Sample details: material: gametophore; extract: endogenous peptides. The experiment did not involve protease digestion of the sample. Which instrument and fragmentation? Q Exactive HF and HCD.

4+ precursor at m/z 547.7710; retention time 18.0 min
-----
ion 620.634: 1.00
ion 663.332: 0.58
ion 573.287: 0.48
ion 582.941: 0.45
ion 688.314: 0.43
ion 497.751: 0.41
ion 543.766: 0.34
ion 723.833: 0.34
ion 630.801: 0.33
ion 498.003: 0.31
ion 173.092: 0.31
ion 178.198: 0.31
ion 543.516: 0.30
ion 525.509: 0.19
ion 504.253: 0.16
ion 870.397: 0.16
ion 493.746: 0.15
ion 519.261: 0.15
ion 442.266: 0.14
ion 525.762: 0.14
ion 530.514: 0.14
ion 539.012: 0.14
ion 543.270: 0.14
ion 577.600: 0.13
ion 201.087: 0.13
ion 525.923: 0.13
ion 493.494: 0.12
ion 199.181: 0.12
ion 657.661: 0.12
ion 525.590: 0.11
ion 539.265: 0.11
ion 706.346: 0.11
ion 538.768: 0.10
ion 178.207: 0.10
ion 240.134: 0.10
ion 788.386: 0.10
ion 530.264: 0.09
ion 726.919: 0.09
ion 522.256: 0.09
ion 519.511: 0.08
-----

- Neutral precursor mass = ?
  The neutral mass is 2187.055 Da, from (m/z − 1.00728) × 4.

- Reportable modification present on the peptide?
  No.

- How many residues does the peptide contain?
  The peptide has 21 residues.

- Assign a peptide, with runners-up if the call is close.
  1. AEKLGDKADDAGRDLEGSARN - high

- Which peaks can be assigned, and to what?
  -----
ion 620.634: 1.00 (y18³⁺)
ion 663.332: 0.58 (y19³⁺)
ion 573.287: 0.48 (y11²⁺)
ion 582.941: 0.45 (y17³⁺)
ion 688.314: 0.43 (y13²⁺)
ion 497.751: 0.41 (y19⁴⁺)
ion 543.766: 0.34 (prec-NH3⁴⁺ 13C)
ion 723.833: 0.34 (y14²⁺)
ion 630.801: 0.33 (y12²⁺)
ion 498.003: 0.31 (y19⁴⁺ 13C)
ion 173.092: 0.31 (a2)
ion 178.198: 0.31 (?)
ion 543.516: 0.30 (prec-NH3⁴⁺)
ion 525.509: 0.19 (?)
ion 504.253: 0.16 (y5)
ion 870.397: 0.16 (?)
ion 493.746: 0.15 (?)
ion 519.261: 0.15 (b15³⁺)
ion 442.266: 0.14 (b4)
ion 525.762: 0.14 (?)
ion 530.514: 0.14 (?)
ion 539.012: 0.14 (?)
ion 543.270: 0.14 (prec-H2O⁴⁺)
ion 577.600: 0.13 (?)
ion 201.087: 0.13 (b2)
ion 525.923: 0.13 (y15³⁺ 13C)
ion 493.494: 0.12 (?)
ion 199.181: 0.12 (?)
ion 657.661: 0.12 (?)
ion 525.590: 0.11 (y15³⁺)
ion 539.265: 0.11 (?)
ion 706.346: 0.11 (y20³⁺)
ion 538.768: 0.10 (?)
ion 178.207: 0.10 (?)
ion 240.134: 0.10 (?)
ion 788.386: 0.10 (?)
ion 530.264: 0.09 (?)
ion 726.919: 0.09 (?)
ion 522.256: 0.09 (b10²⁺)
ion 519.511: 0.08 (?)
-----